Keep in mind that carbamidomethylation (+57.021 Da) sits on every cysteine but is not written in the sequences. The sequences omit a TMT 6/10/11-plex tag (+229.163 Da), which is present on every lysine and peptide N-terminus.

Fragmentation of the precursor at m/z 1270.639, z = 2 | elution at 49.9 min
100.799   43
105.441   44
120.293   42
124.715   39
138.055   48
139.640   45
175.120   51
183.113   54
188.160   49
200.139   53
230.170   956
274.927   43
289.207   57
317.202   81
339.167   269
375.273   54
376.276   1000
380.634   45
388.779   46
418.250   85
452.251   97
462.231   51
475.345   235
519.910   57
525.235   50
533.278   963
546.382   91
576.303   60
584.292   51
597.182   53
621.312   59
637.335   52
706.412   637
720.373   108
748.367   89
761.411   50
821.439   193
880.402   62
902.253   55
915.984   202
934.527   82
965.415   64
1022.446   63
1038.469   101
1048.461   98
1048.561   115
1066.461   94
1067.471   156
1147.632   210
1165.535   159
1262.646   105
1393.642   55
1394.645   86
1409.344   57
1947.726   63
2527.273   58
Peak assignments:
- 376.276: y1
- 475.345: y2
- 546.382: y3
- 706.412: y4
- 821.439: y5
- 934.527: y6
- 1048.561: y7
- 1147.632: y8
- 317.202: b1
- 418.250: b2
- 533.278: b3
- 748.367: b5
- 965.415: b7
- 1066.461: b8
- 1165.535: b9
- 1393.642: b11
- 1048.461: b8-18
- 289.207: a1
- 720.373: a5
- 1038.469: a8
- 230.170: intact tag
- 1394.645: b11 13C
Possible identities:
#1 STDSQCGTVIDVNIDCAVK, probability 0.99
Modifications: only the fixed ones
Molecular formula: C99[13C]8H180N26[15N]2O38S2
Theoretical neutral mass: 2539.2664 Da
Matched intensity: 70%
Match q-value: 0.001
Measured neutral mass: 2539.263 Da
Order not fixed by the main ion series: S4-Q5, C6-G7, I10-D11

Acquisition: Sample from Mus musculus. Experimental condition: strain: C57BL/6 background; material: tibialis anterior muscle; health: mixed: healthy and Duchenne muscular dystrophy models; multiplexed genotypes: wild type, mdx, mdx52 (3 mice each); fraction: IEF fraction 10. The peptides come from proteins digested with trypsin. MS instrument: Q Exactive | fragmentation: HCD.